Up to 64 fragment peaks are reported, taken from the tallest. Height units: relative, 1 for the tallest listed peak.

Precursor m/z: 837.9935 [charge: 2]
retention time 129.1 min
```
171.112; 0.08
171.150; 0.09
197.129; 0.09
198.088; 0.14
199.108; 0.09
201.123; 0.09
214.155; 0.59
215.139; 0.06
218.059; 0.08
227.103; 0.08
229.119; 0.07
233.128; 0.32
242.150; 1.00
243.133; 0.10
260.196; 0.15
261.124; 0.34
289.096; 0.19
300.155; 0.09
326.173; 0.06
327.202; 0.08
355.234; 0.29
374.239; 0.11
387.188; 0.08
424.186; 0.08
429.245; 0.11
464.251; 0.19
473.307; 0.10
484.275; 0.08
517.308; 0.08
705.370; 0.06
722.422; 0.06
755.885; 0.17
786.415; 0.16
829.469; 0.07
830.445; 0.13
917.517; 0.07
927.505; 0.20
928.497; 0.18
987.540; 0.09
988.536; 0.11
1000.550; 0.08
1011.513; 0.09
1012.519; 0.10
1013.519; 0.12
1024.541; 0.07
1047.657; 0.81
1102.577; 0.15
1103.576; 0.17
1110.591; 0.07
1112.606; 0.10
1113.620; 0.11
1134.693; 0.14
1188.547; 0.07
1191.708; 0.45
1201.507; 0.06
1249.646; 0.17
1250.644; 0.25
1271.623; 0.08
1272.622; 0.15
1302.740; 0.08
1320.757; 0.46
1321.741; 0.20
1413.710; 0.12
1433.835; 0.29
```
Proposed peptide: [+57.0215]-LAIEGSPIPVVIAGGPK [unlikely]
Observed mass: 1673.972 Da
Labelled peaks:
  171.112 b1
  197.129 internal-PV
  214.155 a2
  215.139 internal-IE-CO
  242.150 b2
  243.133 internal-IE
  300.155 internal-IEG
  355.234 b3
  387.188 internal-IEGS
  429.245 y5
  484.275 b4
  917.517 b9-H2O
  1047.657 y11
  1134.693 y12
  1191.708 y13
  1302.740 y14-H2O
  1320.757 y14
  1433.835 y15

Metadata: The sample was prepared from Aquifex aeolicus. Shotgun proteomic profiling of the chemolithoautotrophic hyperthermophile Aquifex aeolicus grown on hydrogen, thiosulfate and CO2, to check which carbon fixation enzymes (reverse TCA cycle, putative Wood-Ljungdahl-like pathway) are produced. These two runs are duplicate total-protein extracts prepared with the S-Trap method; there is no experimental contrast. Recorded for this sample: strain: VF5; material: cells; medium: SME mineral medium with H2/CO2 and thiosulfate; time: late exponential phase; extract: soluble fraction. Digested with trypsin. Peptides were fragmented with HCD and the spectra were recorded on Q Exactive.